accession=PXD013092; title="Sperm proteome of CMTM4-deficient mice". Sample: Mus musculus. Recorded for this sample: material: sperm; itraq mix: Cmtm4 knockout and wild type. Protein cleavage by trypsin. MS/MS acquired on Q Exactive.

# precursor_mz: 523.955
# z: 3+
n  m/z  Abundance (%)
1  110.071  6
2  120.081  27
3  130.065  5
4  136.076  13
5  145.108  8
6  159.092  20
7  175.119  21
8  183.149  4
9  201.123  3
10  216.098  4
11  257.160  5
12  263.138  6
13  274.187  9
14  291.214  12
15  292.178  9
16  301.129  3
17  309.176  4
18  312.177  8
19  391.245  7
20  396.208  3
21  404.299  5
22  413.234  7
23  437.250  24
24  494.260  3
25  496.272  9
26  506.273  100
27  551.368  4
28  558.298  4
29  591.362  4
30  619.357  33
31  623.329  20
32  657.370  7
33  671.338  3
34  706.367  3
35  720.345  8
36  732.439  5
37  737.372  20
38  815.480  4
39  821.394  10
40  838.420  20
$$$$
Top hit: [+144.1021]-FVDILTNWYVR
Assignment confidence: 0.99
Other possibilities: none close
Modifications: an iTRAQ 4-plex tag on the N-terminus | Calculated mass: 1568.8473 Da | Share of listed intensity explained: 81% | Bonds covered: 10 of 10 | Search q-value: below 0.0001 | Taxon: Mus musculus | Measured neutral mass: 1568.843 Da
Peaks accounted for: 506.273 is b3, 619.357 is b4, 120.081 is imm(F), 437.250 is y3, 175.119 is y1, 737.372 is y5, 838.420 is y6, 159.092 is imm(W), 623.329 is y4, 136.076 is imm(Y), 821.394 is y6-NH3, 274.187 is y2, 292.178 is b1, 145.108 is whole tag, 720.345 is y5-NH3, 391.245 is b2, 263.138 is YV internal, 732.439 is b5, 257.160 is y2-NH3, 591.362 is a4, 216.098 is TN internal, 815.480 is b6-H2O, 301.129 is NW internal